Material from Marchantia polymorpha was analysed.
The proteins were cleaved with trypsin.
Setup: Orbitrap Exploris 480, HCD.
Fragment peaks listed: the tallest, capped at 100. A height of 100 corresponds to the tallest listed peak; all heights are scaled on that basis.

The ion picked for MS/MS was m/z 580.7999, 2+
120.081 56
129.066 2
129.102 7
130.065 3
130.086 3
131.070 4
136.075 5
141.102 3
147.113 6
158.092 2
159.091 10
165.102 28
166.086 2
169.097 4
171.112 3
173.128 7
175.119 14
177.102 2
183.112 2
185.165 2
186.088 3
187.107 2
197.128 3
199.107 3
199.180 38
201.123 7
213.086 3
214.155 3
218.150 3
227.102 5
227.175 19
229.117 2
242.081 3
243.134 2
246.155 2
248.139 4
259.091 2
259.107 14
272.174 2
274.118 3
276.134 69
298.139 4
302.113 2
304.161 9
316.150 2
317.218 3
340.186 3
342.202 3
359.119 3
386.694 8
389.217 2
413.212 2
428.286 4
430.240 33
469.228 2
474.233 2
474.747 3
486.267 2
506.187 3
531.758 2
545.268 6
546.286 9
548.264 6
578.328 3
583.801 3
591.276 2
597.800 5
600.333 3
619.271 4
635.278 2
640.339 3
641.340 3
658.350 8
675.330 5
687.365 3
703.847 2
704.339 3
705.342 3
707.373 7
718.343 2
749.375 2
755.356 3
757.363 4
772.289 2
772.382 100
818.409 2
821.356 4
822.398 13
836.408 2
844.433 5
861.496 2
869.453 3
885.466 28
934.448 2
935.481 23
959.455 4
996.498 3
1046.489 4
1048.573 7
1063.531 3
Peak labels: y1 (175.119), y2 (304.161), y4 (546.286), y5 (675.330), y6 (772.382), y6(2+) (386.694), y7 (885.466), b2 (276.134), b3 (389.217), b4 (486.267), y1-NH3 (158.092), y6-NH3 (755.356), y8-NH3 (996.498), b2-NH3 (259.107), a2 (248.139), internal PE-CO (199.107), internal PE (227.102), internal EI (243.134), internal EE (259.091), internal IPE (340.186), internal PEIE (469.228), imm. F (120.081)
Proposed sequence: FQIPEIEER
Posterior probability: 0.99
PTMs: none
Share of listed intensity explained: 46%
Bond coverage: 6 of 8
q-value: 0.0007
Source protein: Myb-like domain-containing protein (AXG93_4009s1140, A0A176W286)
Position in protein: 192-200
Species: Marchantia polymorpha